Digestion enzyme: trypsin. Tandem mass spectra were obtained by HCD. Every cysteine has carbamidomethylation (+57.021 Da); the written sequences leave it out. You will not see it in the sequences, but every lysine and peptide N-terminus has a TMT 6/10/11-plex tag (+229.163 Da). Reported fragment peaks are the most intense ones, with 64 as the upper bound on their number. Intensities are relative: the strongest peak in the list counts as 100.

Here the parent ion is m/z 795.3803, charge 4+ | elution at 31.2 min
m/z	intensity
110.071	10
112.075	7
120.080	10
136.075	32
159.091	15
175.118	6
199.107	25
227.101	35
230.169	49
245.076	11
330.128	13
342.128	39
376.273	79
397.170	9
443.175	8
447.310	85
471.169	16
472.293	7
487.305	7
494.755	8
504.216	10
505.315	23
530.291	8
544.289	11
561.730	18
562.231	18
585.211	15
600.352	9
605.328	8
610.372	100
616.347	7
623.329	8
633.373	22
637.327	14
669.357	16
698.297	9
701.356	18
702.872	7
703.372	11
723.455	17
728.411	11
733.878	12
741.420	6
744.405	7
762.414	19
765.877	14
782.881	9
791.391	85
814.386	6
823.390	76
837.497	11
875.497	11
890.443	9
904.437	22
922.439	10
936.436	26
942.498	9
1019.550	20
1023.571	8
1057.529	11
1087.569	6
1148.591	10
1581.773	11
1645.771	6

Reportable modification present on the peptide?
Yep: oxidation on M6.

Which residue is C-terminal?
Lysine, symbol K.

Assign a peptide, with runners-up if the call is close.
{"QREPTM(+15.99)VWQEDPEPEDENLYAK": "90%"}

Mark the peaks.
136.075 [Imm-Y] | 159.091 [Imm-W] | 199.107 [internal PT] | 227.101 [internal EP] | 230.169 [cleaved tag] | 245.076 [internal ED] | 342.128 [internal EDP] | 376.273 [y_1] | 447.310 [y_2] | 471.169 [internal EDPE] | 494.755 [b_6^2] | 544.289 [b_7^2] | 585.211 [internal PEDEN] | 610.372 [y_3] | 637.327 [b_8^2] | 698.297 [internal PEDENL] | 701.356 [b_9^2] | 723.455 [y_4] | 765.877 [b_10^2] | 814.386 [b_11-H2O^2] | 823.390 [b_11^2] | 837.497 [y_5] | 936.436 [b_13^2] | 1023.571 [b_7-CH4SO] | 1087.569 [b_7] | 1581.773 [b_11-CH4SO] | 1645.771 [b_11]

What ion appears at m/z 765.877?
What appears at m/z 765.877 is b_10^2, namely the first 10 residues (QREPTMVWQE), charge 2+.

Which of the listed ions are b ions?
b6, b7, b8, b9, b10, b11 and b13.